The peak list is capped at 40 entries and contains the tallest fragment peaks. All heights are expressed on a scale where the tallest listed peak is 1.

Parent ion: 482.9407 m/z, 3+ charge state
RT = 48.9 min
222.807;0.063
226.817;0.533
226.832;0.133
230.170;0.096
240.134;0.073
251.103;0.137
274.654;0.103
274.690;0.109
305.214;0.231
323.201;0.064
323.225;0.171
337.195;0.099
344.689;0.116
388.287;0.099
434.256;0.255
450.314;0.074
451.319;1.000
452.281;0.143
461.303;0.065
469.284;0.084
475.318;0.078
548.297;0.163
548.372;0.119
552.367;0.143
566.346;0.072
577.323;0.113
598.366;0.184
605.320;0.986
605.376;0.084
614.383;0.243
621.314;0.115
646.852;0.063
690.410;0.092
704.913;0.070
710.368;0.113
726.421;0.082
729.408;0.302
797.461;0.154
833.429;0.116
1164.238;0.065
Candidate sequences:
- [TMTpro]-ENGIDYK[TMTpro] (confidence 99%)
Modified residues: a TMTpro tag on the N-terminus and a TMTpro tag on K7 | Formula: C52[13C]14H105N11[15N]4O20 | Calculated monoisotopic mass: 1445.8011 Da | Precursor error: -0.6 ppm | Cleavages seen: 6 of 6 | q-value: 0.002 | Measured neutral mass: 1445.800 Da
Peak assignments: 451.319 = y1, 605.320 = b3, 729.408 = y3, 434.256 = b1, 614.383 = y2, 305.214 = cleaved tag, 548.297 = b2, 833.429 = b5, 577.323 = a3

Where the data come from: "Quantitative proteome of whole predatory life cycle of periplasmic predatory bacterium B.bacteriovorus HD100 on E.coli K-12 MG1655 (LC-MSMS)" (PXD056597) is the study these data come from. The sample was taken from Bdellovibrio bacteriovorus HD100. Conditions of this sample: strain: HD100 and K-12 MG1655; material: cell pellet; genotype: wild type; medium: Ca/HEPES buffer. The protease used was trypsin. Data were collected on Orbitrap Fusion Lumos.